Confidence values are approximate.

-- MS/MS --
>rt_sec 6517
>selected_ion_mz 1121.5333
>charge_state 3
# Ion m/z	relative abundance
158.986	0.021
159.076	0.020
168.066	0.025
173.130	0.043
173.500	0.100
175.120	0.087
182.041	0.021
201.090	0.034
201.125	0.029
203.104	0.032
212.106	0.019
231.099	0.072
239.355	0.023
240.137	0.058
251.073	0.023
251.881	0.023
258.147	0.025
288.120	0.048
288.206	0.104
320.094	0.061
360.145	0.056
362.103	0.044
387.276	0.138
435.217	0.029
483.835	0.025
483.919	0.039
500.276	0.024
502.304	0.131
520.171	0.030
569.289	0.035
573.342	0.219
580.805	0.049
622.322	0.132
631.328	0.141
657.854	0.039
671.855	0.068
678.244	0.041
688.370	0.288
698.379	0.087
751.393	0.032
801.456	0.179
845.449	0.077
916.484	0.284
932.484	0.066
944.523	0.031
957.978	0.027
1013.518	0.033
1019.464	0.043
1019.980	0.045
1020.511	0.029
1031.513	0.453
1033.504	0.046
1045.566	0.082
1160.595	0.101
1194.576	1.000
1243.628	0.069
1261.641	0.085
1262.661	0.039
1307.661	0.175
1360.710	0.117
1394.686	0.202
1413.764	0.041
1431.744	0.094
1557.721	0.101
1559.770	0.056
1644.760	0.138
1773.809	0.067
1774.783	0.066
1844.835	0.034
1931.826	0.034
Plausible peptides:
  TEEKPIFSLDTVASAESM(+31.99)SIYDDIDADVLR [90%]
Modifications: dioxidation on M18 | Theoretical neutral mass: 3361.5759 Da | Share of listed intensity explained: 83% | Bond coverage: 26 of 29 | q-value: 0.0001 | Observed mass: 3361.578 Da
Identified fragments:
175.12 → y1
288.21 → y2
387.28 → y3
502.30 → y4
573.34 → y5
688.37 → y6
801.46 → y7
916.48 → y8
1031.51 → y9
1194.58 → y10
1307.66 → y11
1394.69 → y12
1557.72 → y13
1644.76 → y14
1773.81 → y15
1844.84 → y16
231.10 → b2
360.15 → b3
698.38 → b6
845.45 → b7
932.48 → b8
1045.57 → b9
1160.60 → b10
580.81 → b10(2+)
1261.64 → b11
631.33 → b11(2+)
1360.71 → b12
1431.74 → b13
1243.63 → b11-18
622.32 → b11-18(2+)
671.86 → b12-18(2+)
1019.98 → b19-17(2+)
203.10 → a2
159.08 → int(AS)
173.13 → int(SL-28)
201.09 → int(AE)
201.13 → int(SL)
240.14 → int(EK-18)
251.07 → int(SM(+31.99))
258.15 → int(EK)
288.12 → int(SAE)

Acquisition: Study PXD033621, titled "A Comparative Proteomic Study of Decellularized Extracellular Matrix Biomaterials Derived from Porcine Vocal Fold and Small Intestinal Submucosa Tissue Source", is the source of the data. The sample is from Sus scrofa. Experimental condition: material: small intestinal submucosa; treatment: decellularized (commercial). Proteolytic enzyme: trypsin. What were the spectra measured on? Orbitrap Fusion.